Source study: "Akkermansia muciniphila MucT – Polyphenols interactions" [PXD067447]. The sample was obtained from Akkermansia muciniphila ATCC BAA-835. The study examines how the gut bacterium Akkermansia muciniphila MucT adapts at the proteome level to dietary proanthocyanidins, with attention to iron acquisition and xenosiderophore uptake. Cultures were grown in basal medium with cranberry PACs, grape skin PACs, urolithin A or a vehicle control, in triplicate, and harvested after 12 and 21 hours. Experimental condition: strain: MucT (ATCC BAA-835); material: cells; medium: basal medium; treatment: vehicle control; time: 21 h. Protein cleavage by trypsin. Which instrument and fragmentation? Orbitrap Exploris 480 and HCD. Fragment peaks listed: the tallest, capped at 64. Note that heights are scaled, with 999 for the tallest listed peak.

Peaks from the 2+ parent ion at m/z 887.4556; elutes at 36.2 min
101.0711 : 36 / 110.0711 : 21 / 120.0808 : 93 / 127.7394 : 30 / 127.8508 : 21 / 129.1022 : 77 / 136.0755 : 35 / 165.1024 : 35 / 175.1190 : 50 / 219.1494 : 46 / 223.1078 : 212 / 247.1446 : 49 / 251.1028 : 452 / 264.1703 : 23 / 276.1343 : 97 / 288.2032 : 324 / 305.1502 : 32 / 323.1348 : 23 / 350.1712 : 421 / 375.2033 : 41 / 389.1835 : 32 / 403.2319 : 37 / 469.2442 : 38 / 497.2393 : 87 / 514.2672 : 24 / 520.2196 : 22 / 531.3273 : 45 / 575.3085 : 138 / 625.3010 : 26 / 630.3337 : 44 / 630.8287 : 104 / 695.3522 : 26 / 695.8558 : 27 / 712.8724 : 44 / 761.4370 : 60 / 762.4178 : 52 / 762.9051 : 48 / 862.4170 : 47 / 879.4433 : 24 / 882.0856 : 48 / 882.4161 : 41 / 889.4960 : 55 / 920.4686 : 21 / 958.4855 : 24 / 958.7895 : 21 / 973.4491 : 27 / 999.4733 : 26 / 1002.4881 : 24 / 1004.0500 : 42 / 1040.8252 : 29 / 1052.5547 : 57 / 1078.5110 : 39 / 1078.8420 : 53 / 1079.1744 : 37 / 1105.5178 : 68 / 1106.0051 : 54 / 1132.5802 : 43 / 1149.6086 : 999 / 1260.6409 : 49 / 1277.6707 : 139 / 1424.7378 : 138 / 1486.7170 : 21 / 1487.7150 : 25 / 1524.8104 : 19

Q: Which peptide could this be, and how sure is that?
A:
1) SYVFQPYQMVKDLR: high

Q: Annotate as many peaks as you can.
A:
175.12,y(1) +R
288.20,y(2) +L
403.23,y(3) +D
531.33,y(4) +K
761.44,y(6) +MV
889.50,y(7) +Q
1052.55,y(8) +Y
1149.61,y(9) +P
575.31,y(9)++
1277.67,y(10) +Q
1424.74,y(11) +F
712.87,y(11)++
251.10,b(2) +SY
350.17,b(3) +V
497.24,b(4) +F
625.30,b(5) +Q
1486.72,b(12)
1132.58,y(9)-NH3
1260.64,y(10)-NH3
630.33,y(10)-H2O++
630.83,y(10)-NH3++
223.11,a(2)
469.24,a(4)
219.15,VF-CO internal
247.14,VF internal
276.13,FQ internal
375.20,VFQ internal
389.18,QPY internal
520.22,PYQM internal
101.07,immonium Q
120.08,immonium F
136.08,immonium Y
1487.72,b(12) iso1